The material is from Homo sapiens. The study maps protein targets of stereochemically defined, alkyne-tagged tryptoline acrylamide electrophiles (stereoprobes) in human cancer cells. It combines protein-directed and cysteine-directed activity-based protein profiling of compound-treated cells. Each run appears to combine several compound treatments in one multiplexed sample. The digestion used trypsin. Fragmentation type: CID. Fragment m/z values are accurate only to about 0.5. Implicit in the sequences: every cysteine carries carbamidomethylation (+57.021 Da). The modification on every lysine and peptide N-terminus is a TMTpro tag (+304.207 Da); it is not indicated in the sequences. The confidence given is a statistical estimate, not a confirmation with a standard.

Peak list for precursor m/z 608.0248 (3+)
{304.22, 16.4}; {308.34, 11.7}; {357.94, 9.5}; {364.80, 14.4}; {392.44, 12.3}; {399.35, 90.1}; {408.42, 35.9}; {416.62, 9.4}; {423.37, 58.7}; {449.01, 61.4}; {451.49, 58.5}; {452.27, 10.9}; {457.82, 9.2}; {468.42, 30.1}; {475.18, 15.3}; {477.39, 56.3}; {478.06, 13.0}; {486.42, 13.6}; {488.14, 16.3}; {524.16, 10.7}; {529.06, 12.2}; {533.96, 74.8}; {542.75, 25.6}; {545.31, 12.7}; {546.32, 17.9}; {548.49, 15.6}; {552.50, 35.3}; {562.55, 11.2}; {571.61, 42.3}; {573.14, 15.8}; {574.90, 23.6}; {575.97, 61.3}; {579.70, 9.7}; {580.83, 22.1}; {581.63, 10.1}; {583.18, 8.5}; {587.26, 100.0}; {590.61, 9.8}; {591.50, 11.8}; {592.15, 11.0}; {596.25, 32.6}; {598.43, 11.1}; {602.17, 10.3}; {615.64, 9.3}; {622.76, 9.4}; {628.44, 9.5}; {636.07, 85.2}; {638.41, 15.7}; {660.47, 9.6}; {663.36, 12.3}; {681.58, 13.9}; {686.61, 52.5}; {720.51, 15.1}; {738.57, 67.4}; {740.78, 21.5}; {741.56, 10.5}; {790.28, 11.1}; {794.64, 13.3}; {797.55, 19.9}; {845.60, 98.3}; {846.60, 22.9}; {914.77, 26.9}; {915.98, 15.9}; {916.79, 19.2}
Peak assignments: 451.49 is y1+, 552.50 is y2+, 681.58 is y3+, 738.57 is y4+, 486.42 is b6++, 571.61 is b8++, 636.07 is b9++, 686.61 is b10++, 720.51 is y4-H2O+, 392.44 is a1+ or b4++
Top candidate: DHILSTLGETK [almost certain, 99%]
Modifications: only the fixed ones | Formula: C68[13C]14H138N16[15N]4O25 | Calculated mass: 1821.0493 Da | Share of listed intensity explained: 23% | Bond coverage: 5 of 10 | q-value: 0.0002 | Organism: Homo sapiens | Residues whose order the peaks leave open: D1-T6